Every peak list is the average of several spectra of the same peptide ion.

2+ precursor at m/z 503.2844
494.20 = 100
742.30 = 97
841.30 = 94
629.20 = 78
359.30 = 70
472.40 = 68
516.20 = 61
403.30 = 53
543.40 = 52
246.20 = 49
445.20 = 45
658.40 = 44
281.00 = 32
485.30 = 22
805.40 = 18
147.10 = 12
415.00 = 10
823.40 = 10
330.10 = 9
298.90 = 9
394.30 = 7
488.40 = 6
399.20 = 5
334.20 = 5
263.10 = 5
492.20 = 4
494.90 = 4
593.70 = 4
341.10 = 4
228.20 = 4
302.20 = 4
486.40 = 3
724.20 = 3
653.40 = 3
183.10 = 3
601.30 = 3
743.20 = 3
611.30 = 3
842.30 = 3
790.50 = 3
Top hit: EAFDALIVK
Chance of being right: 99%
Modifications: none; Chemical formula: C47H76N10O14; Stretches of unproven order: E1-A2
What each peak is:
parent-H2O++ 494.20
y3 359.30
y4 472.40
b5-H2O 516.20
y7++ 403.30
y5 543.40
y2 246.20
b4-H2O 445.20
y6 658.40
y7 805.40
y1 147.10
b3-H2O 330.10
y7-H2O++ 394.30
y2-H2O 228.20
b2-H2O 183.10

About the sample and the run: Organism of origin: Schizosaccharomyces pombe. MS2 fragmentation method: CID. The fragment scans are low resolution (about ±0.5 m/z).